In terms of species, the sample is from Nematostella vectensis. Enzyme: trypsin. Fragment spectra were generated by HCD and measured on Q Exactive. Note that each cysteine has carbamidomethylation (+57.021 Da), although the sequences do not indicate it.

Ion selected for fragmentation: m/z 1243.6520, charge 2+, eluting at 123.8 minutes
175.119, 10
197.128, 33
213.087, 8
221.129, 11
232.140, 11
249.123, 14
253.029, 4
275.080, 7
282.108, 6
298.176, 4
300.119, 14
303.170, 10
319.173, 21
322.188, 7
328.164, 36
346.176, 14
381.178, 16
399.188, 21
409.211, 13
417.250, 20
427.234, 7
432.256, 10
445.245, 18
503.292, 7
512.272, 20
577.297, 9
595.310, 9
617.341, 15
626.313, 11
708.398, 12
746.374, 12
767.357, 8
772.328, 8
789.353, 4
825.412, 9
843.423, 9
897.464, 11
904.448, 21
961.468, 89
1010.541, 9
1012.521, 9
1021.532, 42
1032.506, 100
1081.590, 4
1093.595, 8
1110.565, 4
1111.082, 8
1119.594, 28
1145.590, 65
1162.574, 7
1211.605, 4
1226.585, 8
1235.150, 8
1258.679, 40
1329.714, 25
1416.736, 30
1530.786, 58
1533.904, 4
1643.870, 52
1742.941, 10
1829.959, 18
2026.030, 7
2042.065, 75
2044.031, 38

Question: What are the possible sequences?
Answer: FTPVPDSVINSALLAGGTENALSGR, probability 99%

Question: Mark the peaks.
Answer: 175.12 = y1 | 232.14 = y2 | 319.17 = y3 | 432.26 = y4 | 503.29 = y5 | 617.34 = y6 | 746.37 = y7 | 904.45 = y9 | 961.47 = y10 | 1032.51 = y11 | 1145.59 = y12 | 1258.68 = y13 | 1329.71 = y14 | 1416.74 = y15 | 1530.79 = y16 | 1643.87 = y17 | 1742.94 = y18 | 1829.96 = y19 | 2042.07 = y21 | 1021.53 = y21^2+ | 1119.59 = y23^2+ | 249.12 = b2 | 346.18 = b3 | 445.25 = b4 | 843.42 = b8 | 1012.52 = y21-18^2+ | 1111.08 = y23-17^2+ | 328.16 = b3-18 | 427.23 = b4-18 | 825.41 = b8-18 | 1211.61 = b12-17 | 221.13 = a2 | 417.25 = a4 | 197.13 = internal PV | 213.09 = internal PD | 282.11 = internal PDS-18 | 298.18 = internal TPV | 300.12 = internal PDS | 399.19 = internal VPDS | 409.21 = internal PVPD | 512.27 = internal PDSVI | 595.31 = internal PVPDSV | 626.31 = internal PDSVIN